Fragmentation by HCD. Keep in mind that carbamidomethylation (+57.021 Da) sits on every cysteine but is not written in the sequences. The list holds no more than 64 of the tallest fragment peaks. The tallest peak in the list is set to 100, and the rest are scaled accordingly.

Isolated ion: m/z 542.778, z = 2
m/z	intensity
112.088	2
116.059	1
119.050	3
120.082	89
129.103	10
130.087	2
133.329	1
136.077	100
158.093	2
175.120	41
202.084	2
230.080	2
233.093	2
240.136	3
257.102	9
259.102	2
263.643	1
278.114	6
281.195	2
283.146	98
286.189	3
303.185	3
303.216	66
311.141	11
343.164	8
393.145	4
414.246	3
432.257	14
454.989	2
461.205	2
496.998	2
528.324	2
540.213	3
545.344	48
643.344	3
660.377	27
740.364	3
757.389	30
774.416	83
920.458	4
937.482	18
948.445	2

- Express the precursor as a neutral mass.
  Computed: 1083.541 Da. Method: (m/z − 1.00728) × 2.

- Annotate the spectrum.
  175.12	y(1) +R
303.22	y(2) +K
432.26	y(3) +E
545.34	y(4) +I
660.38	y(5) +D
774.42	y(6) +N
937.48	y(7) +Y
311.14	b(2) +FY
540.21	b(4) +ND
158.09	y(1)-NH3
286.19	y(2)-NH3
414.25	y(3)-H2O
643.34	y(5)-NH3
757.39	y(6)-NH3
920.46	y(7)-NH3
283.15	a(2)
202.08	internal ND-CO
230.08	internal ND
278.11	internal YN
343.16	internal NDI
393.15	internal YND
112.09	imm R-NH3
120.08	imm F
136.08	imm Y

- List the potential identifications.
  FYNDIEKR [secure]

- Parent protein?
  Acyl-coenzyme A thioesterase THEM4 (THEM4, Q5T1C6), residues 126 to 133.

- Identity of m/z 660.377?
  m/z 660.377 = y(5); the last 5 residues (DIEKR), charge 1+.